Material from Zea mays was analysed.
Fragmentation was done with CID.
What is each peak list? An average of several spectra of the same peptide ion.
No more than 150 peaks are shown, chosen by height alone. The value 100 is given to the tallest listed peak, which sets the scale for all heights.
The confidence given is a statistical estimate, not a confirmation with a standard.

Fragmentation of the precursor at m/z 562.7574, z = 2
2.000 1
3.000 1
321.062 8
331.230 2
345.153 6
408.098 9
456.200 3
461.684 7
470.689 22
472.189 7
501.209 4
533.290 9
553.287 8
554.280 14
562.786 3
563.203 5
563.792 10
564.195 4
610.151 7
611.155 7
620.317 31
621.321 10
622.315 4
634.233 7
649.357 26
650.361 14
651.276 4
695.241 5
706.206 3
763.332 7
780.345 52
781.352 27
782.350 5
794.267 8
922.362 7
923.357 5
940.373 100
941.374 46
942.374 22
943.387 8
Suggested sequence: AIC[+57.0215]C[+57.0215]SSDLAK (near certain)
Modified residues: carbamidomethylation on C3 and carbamidomethylation on C4; Elemental formula: C44H77N13O17S2; Matched intensity: 74%; Cleavages seen: 5 of 9; Order not shown by the fragments: A1-I2, S6-D7, L8-K10
Ions assigned: 321.062 (internal C[+57.0215]C[+57.0215]); 331.230 (y3); 345.153 (b3); 408.098 (internal C[+57.0215]C[+57.0215]S); 461.684 (y8-H2O++); 470.689 (y8++); 533.290 (y5); 620.317 (y6); 621.321 (y6 isotope); 622.315 (y6 2nd isotope); 780.345 (y7); 781.352 (y7 isotope); 782.350 (y7 2nd isotope); 794.267 (b7); 922.362 (y8-H2O); 923.357 (y8-H2O isotope); 940.373 (y8); 941.374 (y8 isotope); 942.374 (y8 2nd isotope); 943.387 (y8 3rd isotope)